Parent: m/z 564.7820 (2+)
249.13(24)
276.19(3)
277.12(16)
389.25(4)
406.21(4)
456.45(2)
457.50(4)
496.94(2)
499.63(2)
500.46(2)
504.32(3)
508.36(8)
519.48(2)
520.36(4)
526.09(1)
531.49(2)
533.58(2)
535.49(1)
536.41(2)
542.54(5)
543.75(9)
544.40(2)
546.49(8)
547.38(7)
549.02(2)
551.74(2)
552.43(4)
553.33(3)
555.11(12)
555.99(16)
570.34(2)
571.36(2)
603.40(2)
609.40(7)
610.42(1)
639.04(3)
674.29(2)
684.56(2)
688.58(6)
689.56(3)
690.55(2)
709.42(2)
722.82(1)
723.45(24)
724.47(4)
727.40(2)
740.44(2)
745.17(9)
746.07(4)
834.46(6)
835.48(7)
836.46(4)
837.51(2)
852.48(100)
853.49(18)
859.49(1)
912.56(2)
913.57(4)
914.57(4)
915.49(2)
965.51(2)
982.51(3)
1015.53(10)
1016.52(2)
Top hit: LYENGYIEK
Est. probability: 0.99
Precursor error: -0.4 ppm
Intensity explained: 64%
Bonds covered: 8 of 8
Protein match: Methionyl-tRNA synthetase (SAMN02745229_03017, A0A1M6AS48)
Precursor neutral mass: 1127.549 Da
Annotation: 249.13 -> a2, 276.19 -> y2, 277.12 -> b2, 406.21 -> b3, 508.36 -> y8²⁺, 520.36 -> b4, 552.43 -> y4, 555.99 -> precursor-H2O²⁺, 609.40 -> y5, 610.42 -> y5+i, 723.45 -> y6, 724.47 -> y6+i, 740.44 -> b6, 834.46 -> y7-H2O, 852.48 -> y7, 853.49 -> b7, 982.51 -> b8, 1015.53 -> y8, 1016.52 -> y8+i

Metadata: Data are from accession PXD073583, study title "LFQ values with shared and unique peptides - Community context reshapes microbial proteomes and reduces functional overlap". Recorded for this sample: medium: YCFA medium. The peptides result from digestion with trypsin. Fragmentation was carried out by CID. Fragments were measured at unit resolution, so match them within 0.5 m/z.